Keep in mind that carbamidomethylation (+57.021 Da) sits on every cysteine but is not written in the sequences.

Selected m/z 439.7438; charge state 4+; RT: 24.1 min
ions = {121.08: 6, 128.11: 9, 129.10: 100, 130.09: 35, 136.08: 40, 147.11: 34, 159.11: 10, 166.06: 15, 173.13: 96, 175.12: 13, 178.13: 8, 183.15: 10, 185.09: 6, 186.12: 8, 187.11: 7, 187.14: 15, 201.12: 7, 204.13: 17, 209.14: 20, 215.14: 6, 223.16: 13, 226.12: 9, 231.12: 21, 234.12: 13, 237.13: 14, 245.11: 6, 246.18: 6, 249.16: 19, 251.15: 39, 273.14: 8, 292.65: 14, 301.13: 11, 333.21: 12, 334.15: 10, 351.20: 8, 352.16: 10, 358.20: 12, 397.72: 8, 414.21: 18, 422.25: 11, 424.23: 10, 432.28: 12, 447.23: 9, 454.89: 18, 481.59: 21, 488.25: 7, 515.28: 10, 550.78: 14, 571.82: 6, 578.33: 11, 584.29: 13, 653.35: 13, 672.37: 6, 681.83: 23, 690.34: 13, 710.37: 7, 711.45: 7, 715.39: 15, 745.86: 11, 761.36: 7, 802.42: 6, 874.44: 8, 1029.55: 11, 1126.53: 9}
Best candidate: SILHYIADKHNLFGK
Posterior probability: 0.99
Chemical formula: C82H126N22O21
Bonds covered: 11 of 14
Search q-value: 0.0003
Measured neutral mass: 1754.946 Da
Stretches of unproven order: S1-I2, A7-D8, N11-L12
Labelled peaks: 129.10 is y1-H2O+; 130.09 is y1-NH3+; 136.08 is immonium Y; 147.11 is y1+; 173.13 is a2+; 186.12 is y2-H2O+; 187.11 is y2-NH3+; 201.12 is b2+; 204.13 is y2+; 351.20 is y3+; 358.20 is y6++; 414.21 is internal LHY; 422.25 is y7++; 481.59 is y12+++; 515.28 is y9++; 571.82 is y10++; 578.33 is y5+; 653.35 is y11++; 715.39 is y6+; 1029.55 is y9+

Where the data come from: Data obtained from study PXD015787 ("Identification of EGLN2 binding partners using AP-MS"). The sample is from Homo sapiens. GST pull-down from cell lysates; proteins reduced, alkylated and trypsin-digested overnight; peptides desalted and analysed by nanoLC-MS/MS on Easy nLC 1000 coupled to Q Exactive HF. The sample: material: cell lysate GST pull-down; extract: GST affinity purification, tryptic peptides. The enzyme used for digestion was trypsin. Fragmentation was done with HCD.